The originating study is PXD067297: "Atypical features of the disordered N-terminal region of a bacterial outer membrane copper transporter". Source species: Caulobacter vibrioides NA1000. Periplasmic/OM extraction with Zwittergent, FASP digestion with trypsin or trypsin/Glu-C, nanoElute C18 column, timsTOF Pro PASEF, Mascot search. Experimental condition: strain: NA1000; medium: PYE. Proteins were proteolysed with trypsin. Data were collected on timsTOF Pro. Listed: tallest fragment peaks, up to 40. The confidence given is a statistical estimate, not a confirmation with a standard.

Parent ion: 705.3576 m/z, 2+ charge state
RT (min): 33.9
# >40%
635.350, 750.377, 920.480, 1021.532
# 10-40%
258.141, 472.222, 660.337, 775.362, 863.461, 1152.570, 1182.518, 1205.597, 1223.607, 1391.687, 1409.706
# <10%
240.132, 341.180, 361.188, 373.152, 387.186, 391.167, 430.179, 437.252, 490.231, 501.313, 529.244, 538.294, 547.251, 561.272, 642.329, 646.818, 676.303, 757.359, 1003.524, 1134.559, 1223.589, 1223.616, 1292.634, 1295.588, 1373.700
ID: VSAMTGLDPTYVR
Confidence: confident, 99%
Other contenders: none
Modifications: none; Calculated mass: 1408.7021 Da; Mass error: -1.0 ppm; Explained intensity: 82%; Bonds covered: 9 of 12; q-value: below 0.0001; Organism: Caulobacter vibrioides; Observed mass: 1408.701 Da; Order not shown by the fragments: V1-S2, Y11-R13
What each peak is: 635.350: y5; 920.480: y8; 1021.532: y9; 750.377: y6; 1409.706: prec; 1152.570: y10; 258.141: b3; 863.461: y7; 660.337: b7; 775.362: b8; 472.222: b5-H2O; 1223.607: y11; 1205.597: y11-H2O; 1292.634: y12-H2O; 240.132: b3-H2O; 547.251: b6; 642.329: b7-H2O; 1003.524: y9-H2O; 437.252: y3; 757.359: b8-H2O; 1134.559: y10-H2O; 538.294: y4; 387.186: internal TGLD; 490.231: b5; 529.244: b6-H2O; 646.818: y12-H2O(2+)